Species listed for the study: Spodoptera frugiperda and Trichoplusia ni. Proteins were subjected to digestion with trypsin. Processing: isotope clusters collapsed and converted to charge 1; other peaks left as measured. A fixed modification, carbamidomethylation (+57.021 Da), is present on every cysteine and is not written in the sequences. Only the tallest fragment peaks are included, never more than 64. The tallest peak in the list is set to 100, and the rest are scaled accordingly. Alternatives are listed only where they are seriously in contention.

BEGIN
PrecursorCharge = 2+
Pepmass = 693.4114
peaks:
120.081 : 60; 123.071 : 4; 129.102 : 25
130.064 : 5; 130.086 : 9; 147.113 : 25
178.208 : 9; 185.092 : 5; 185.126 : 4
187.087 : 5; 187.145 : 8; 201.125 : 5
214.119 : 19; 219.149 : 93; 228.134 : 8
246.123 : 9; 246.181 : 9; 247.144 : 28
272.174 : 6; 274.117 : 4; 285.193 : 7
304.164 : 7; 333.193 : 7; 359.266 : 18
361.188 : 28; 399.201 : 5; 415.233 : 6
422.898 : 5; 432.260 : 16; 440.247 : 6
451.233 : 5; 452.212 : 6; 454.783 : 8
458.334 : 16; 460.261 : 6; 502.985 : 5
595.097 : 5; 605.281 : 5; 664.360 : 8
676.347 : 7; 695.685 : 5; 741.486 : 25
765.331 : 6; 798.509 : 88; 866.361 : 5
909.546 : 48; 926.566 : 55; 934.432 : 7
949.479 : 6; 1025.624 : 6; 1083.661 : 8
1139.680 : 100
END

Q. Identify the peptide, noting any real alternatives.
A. FVGGVQGPSVVIVK
Confidence: almost certain
Could also be: none close

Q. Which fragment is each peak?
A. imm. F = 120.081; y1-18 = 129.102; y1-17 = 130.086; y1 = 147.113; internal PS = 185.092; internal VGG = 214.119; a2 = 219.149; internal VQ = 228.134; y2 = 246.181; b2 = 247.144; b3 = 304.164; a4 = 333.193; y3 = 359.266; b4 = 361.188; y9-18^2 = 454.783; y4 = 458.334; y7 = 741.486; y8 = 798.509; y9-17 = 909.546; y9 = 926.566; y12 = 1139.680

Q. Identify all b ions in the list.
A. b2, b3 and b4.

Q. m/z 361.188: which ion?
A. The signal at m/z 361.188 is annotated b4: the first 4 residues (FVGG), charge 1+.